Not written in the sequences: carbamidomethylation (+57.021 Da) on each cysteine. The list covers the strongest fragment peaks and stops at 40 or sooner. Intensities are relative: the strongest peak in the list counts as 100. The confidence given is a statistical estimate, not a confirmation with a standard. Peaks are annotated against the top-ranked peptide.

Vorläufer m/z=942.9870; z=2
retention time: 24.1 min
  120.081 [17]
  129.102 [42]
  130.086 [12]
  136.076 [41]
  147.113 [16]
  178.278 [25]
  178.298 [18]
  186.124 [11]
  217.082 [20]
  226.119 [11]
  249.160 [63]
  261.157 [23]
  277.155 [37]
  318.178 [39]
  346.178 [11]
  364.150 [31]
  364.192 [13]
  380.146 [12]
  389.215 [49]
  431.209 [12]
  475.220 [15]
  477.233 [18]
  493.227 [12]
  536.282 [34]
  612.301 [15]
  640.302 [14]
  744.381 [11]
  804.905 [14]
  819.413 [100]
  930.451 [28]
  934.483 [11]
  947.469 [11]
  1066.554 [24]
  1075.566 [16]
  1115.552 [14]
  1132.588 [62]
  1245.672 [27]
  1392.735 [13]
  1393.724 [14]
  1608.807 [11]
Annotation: {"y_1": 147.113, "y_2": 261.157, "y_3": 318.178, "y_4": 389.215, "y_5": 536.282, "y_7": 819.413, "y_8": 947.469, "y_9": 1075.566, "y_10": 1132.588, "y_11": 1245.672, "y_12": 1392.735, "y_14": 1608.807, "y_14++": 804.905, "b_2": 277.155, "b_3": 364.192, "b_4": 493.227, "b_5": 640.302, "b_9": 1066.554, "y_1-H2O": 129.102, "y_1-NH3": 130.086, "y_8-NH3": 930.451, "y_10-NH3": 1115.552, "b_3-H2O": 346.178, "b_4-H2O": 475.220, "a_2": 249.160, "a_5": 612.301, "prec-NH3++": 934.483, "int GK": 186.124, "int SE": 217.082, "int QP": 226.119, "int SEF": 364.150, "int YSE": 380.146, "int PWF": 431.209, "int SEFL": 477.233, "imm. F": 120.081, "imm. Y": 136.076}
Rank 1: LYSEFLGKQPWFAGNK
Certainty: near certain
Close rivals: none close
Mods: none; Elemental formula: C91H129N21O23; Calculated monoisotopic mass: 1883.9570 Da; Share of listed intensity explained: 93%; Measured neutral mass: 1883.959 Da; Order not shown by the fragments: L1-Y2, P10-W11

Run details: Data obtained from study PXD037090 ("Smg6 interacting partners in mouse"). Species of origin: Mus musculus. Conditions of this sample: material: chromatoid body from testis; genotype: Smg6 germ-cell conditional knockout (Ngn3-Cre); extract: DDX4 immunoprecipitation (chromatoid body isolation). Proteolysis: trypsin. Instrument used: LTQ Orbitrap Elite. Fragmentation used: HCD.